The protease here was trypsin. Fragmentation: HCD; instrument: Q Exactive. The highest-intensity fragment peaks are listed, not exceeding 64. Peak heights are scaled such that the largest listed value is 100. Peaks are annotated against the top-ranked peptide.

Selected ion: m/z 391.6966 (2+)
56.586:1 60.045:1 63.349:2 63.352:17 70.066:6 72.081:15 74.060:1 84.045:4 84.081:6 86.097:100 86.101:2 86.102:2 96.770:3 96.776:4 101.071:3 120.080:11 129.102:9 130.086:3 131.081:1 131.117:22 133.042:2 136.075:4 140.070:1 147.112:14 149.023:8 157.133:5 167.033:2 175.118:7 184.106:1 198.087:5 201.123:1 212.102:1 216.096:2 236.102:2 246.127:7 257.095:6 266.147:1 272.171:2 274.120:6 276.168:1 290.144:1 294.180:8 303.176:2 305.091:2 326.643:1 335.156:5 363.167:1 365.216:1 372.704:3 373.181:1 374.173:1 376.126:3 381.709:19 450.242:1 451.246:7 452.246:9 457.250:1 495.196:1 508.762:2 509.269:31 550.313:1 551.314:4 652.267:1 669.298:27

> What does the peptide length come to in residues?
Length: 7 residues.

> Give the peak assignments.
y1 +K	147.112
y2 +F	294.180
y3 +A	365.216
y4 +S	452.246
y5 +G	509.269
y6 +C(cam)	669.298
y6(2+)	335.156
b2 +LC(cam)	274.120
y1-H2O	129.102
y1-NH3	130.086
y2-H2O	276.168
y6-NH3	652.267
y6-NH3(2+)	326.643
a2	246.127
int GSA-H2O	198.087
int GSA	216.096
int C(cam)GS	305.091
int GSAF	363.167
int C(cam)GSA	376.126
imm. S	60.045
imm. K-NH3	84.081
imm. L/I	86.097
imm. F	120.080
imm. C(cam)	133.042

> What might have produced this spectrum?
LC(cam)GSAFK 99%

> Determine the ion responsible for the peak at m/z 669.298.
The ion y6 accounts for m/z 669.298: the last 6 residues (CGSAFK), charge 1+.

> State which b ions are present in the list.
b2.

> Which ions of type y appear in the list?
y1, y2, y3, y4, y5 and y6.

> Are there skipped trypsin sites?
No.